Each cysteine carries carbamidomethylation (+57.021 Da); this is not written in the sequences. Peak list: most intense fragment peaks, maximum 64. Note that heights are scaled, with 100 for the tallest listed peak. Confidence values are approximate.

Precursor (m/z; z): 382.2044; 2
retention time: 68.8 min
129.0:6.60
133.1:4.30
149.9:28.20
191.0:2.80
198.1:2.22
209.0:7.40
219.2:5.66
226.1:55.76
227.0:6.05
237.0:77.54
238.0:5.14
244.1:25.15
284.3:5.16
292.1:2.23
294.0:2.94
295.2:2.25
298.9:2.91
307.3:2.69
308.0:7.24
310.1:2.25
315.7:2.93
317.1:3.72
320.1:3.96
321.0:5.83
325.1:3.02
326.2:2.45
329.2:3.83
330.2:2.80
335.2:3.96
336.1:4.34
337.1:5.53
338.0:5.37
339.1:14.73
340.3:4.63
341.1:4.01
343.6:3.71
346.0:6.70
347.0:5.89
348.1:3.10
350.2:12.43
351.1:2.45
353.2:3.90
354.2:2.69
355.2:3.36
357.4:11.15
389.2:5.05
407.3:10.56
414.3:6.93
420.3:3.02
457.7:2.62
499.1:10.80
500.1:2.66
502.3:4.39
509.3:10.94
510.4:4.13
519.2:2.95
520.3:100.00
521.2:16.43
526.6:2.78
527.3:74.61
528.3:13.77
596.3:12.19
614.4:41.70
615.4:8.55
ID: DKLGISM
Confidence in the match: 0.99
Not ruled out: none found
Monoisotopic mass: 762.3946 Da
Error: -0.4 ppm
Backbone bonds with an ion: 5 of 6
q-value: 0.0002
Source protein: Dihydrolipoyl dehydrogenase, mitochondrial (dld1, O00087)
Taxon: Schizosaccharomyces pombe
Precursor neutral mass: 762.394 Da
Stretches of unproven order: D1-K2
Fragment ions: 520.3 is y5 | 237.0 is y2 | 527.3 is b5 | 226.1 is b2-H2O | 614.4 is b6 | 149.9 is y1 | 244.1 is b2 | 521.2 is y5 13C | 339.1 is b3-H2O | 528.3 is b5 13C | 350.2 is y3 | 596.3 is b6-H2O | 357.4 is b3 | 509.3 is b5-H2O | 407.3 is y4 | 615.4 is b6 13C | 414.3 is b4 | 389.2 is y4-H2O | 502.3 is y5-H2O | 329.2 is a3 | 351.1 is y3 13C

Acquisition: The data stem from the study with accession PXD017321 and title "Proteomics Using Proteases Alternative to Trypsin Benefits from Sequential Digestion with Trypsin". The sample was prepared from Schizosaccharomyces pombe OY26. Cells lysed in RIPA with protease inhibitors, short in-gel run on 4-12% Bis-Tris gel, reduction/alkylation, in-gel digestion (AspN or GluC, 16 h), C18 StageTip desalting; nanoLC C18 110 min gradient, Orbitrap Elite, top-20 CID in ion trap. Experimental condition: strain: oy26; material: whole cell lysate; extract: in-gel digest with AspN. The enzyme used for digestion was Asp-N. Peptides were fragmented with CID and the spectra were recorded on LTQ Orbitrap Elite. Fragment m/z values are accurate only to about 0.5.